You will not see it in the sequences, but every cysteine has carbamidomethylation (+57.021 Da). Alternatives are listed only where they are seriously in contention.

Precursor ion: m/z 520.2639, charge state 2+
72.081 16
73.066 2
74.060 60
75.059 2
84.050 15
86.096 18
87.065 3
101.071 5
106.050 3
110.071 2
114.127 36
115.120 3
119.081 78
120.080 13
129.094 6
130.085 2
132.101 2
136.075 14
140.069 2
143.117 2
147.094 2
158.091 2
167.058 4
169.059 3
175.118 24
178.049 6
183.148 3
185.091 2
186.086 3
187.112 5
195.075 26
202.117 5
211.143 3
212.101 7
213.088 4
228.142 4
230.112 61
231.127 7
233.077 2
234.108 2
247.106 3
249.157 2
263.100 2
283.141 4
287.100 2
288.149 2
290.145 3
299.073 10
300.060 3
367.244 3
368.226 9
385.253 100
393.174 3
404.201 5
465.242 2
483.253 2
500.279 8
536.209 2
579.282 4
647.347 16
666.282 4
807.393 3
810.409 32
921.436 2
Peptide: TQYFDPLR
Assignment confidence: 99%
Runners-up: none
Molecular formula: C48H70N12O14; Explained intensity: 58%; Bonds covered: 5 of 7; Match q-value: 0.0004; Organism: Mus musculus
Peak labels:
74.060 a1
86.096 imm L/I
101.071 imm Q
120.080 imm F
136.075 imm Y
158.091 y1-NH3
175.118 y1
183.148 internal PL-CO
202.117 a2
211.143 internal PL
212.101 b2-H2O
213.088 b2-NH3
230.112 b2
263.100 internal FD
367.244 y3-H2O
368.226 y3-NH3
385.253 y3
393.174 b3
483.253 y4-NH3
500.279 y4
647.347 y5
810.409 y6
921.436 y7-NH3

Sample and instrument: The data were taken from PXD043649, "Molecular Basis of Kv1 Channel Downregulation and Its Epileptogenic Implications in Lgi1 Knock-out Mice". The specimen is from Mus musculus. Experimental condition: extract: anti-Kv1.2 immunoprecipitate (CHAPS-solubilised). Proteins were cut into peptides with trypsin. The instrument in this experiment was Q Exactive.